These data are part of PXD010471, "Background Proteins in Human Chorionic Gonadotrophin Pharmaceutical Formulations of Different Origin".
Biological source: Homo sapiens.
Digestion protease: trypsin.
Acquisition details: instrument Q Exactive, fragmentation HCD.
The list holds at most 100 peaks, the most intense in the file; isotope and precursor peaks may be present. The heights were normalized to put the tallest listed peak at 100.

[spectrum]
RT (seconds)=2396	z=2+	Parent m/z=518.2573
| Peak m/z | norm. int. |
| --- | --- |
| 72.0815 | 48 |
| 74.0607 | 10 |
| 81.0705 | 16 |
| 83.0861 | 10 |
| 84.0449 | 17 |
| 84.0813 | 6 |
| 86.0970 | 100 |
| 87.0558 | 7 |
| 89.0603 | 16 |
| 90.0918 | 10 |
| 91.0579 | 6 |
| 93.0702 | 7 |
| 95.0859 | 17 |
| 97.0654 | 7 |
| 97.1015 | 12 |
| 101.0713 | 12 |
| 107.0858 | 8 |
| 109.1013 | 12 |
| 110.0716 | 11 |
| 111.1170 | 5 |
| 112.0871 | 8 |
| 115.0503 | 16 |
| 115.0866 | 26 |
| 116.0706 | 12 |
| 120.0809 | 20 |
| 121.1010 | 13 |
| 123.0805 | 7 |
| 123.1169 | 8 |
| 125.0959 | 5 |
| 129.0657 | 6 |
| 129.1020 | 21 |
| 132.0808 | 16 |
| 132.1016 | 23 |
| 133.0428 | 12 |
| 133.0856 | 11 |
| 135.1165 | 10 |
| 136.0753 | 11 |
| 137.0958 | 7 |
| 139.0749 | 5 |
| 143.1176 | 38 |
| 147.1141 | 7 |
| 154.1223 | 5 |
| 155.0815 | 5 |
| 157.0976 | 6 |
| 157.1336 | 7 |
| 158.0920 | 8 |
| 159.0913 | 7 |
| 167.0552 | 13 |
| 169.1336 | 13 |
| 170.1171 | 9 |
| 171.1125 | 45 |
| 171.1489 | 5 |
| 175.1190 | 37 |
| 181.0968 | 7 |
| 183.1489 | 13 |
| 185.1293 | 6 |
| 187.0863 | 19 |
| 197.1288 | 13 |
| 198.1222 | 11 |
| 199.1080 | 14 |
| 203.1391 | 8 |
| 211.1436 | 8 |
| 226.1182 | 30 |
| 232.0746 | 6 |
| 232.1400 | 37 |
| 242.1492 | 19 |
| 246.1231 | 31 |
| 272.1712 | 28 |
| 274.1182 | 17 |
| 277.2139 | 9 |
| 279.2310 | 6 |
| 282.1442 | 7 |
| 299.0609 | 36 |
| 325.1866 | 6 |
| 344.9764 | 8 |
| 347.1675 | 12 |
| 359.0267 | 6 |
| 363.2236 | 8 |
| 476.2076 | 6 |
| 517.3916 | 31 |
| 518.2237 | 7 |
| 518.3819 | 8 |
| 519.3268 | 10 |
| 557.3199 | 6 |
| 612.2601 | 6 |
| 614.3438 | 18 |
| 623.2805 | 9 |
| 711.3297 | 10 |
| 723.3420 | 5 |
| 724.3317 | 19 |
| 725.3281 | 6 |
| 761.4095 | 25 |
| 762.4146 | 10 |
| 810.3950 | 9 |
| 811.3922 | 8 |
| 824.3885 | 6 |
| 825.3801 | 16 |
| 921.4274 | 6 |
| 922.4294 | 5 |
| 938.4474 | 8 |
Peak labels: 175.1190 -> y1, 612.2601 -> y4, 711.3297 -> y5, 810.3950 -> y6, 938.4474 -> y7, 226.1182 -> b2, 325.1866 -> b3, 158.0920 -> y1-NH3, 921.4274 -> y7-NH3, 198.1222 -> a2, 72.0815 -> imm(V), 84.0449 -> imm(Q-NH3), 87.0558 -> imm(N), 101.0713 -> imm(Q), 112.0871 -> imm(R-NH3), 133.0428 -> imm(C(cam)), 136.0753 -> imm(Y), 811.3922 -> y6 iso1, 922.4294 -> y7-NH3 iso1
Top hit: PQVVC[Carbamidomethyl]NYR
Reliability: 0.70
Competing matches: anything else [0.30]
Observed mass: 1034.500 Da